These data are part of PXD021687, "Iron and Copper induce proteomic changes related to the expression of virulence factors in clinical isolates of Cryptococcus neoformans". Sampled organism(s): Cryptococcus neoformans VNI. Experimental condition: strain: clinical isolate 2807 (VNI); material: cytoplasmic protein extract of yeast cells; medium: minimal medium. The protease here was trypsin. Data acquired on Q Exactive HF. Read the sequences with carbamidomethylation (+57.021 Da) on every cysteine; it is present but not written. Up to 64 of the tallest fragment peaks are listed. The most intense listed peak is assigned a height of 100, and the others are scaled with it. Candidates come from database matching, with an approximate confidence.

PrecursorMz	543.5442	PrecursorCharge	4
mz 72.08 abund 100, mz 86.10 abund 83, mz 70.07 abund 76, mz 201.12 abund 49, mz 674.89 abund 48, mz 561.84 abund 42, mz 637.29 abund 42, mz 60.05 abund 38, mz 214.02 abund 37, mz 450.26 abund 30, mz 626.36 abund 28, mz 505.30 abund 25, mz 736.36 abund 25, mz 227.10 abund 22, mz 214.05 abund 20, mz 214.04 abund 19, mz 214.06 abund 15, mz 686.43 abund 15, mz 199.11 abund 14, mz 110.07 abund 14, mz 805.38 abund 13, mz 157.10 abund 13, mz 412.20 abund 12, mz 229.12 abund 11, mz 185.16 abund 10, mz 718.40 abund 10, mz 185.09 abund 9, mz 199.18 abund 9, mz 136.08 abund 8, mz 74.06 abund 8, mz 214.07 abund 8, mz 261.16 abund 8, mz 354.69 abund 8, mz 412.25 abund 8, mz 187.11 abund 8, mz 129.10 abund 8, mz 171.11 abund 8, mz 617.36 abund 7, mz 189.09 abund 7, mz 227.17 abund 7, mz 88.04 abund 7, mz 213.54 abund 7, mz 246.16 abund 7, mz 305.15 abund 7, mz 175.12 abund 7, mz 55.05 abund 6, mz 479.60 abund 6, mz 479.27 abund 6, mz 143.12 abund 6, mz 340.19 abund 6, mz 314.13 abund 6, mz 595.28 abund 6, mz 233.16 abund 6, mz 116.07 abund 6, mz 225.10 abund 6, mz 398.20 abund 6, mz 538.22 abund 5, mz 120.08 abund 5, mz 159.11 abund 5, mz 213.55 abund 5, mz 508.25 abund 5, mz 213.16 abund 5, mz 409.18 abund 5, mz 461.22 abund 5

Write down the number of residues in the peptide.
20 residues.

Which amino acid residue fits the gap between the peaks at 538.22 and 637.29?
Peak-to-peak difference 99.07; matches valine (V), residue mass 99.07.

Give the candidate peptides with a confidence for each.
DIDHGVVSPELSVHGVKNLR
Confidence: 0.99
Close rivals: none in contention

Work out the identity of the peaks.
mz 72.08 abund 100 imm. V, mz 86.10 abund 83 imm. L/I, mz 70.07 abund 76 imm. P, mz 201.12 abund 49 a2, mz 674.89 abund 48 y12++, mz 561.84 abund 42 y10++, mz 637.29 abund 42 b6, mz 60.05 abund 38 imm. S, mz 214.02 abund 37 none, mz 450.26 abund 30 y12+++, mz 626.36 abund 28 y11++, mz 505.30 abund 25 y9++, mz 736.36 abund 25 b7, mz 227.10 abund 22 int PE, mz 214.05 abund 20 none, mz 214.04 abund 19 none, mz 214.06 abund 15 none, mz 686.43 abund 15 y6, mz 199.11 abund 14 int PE-CO, mz 110.07 abund 14 imm. H, mz 805.38 abund 13 b8-H2O, mz 157.10 abund 13 int GV, mz 412.20 abund 12 b8++, mz 229.12 abund 11 b2, mz 185.16 abund 10 none, mz 718.40 abund 10 y13++, mz 185.09 abund 9 int SP, mz 199.18 abund 9 none, mz 136.08 abund 8 none, mz 74.06 abund 8 none, mz 214.07 abund 8 none, mz 261.16 abund 8 none, mz 354.69 abund 8 none, mz 412.25 abund 8 y7++, mz 187.11 abund 8 int VS, mz 129.10 abund 8 int GV-CO, mz 171.11 abund 8 none, mz 617.36 abund 7 y11-H2O++, mz 189.09 abund 7 none, mz 227.17 abund 7 none, mz 88.04 abund 7 a1, mz 213.54 abund 7 none, mz 246.16 abund 7 none, mz 305.15 abund 7 none, mz 175.12 abund 7 y1, mz 55.05 abund 6 none, mz 479.60 abund 6 none, mz 479.27 abund 6 y13+++, mz 143.12 abund 6 none, mz 340.19 abund 6 int PEL, mz 314.13 abund 6 int SPE, mz 595.28 abund 6 none, mz 233.16 abund 6 none, mz 116.07 abund 6 none, mz 225.10 abund 6 none, mz 398.20 abund 6 none, mz 538.22 abund 5 b5, mz 120.08 abund 5 none, mz 159.11 abund 5 int VS-CO, mz 213.55 abund 5 none, mz 508.25 abund 5 none, mz 213.16 abund 5 none, mz 409.18 abund 5 int DHGV, mz 461.22 abund 5 none

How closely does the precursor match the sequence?
Using the theoretical m/z of 543.5446, one obtains an error of -0.8 ppm.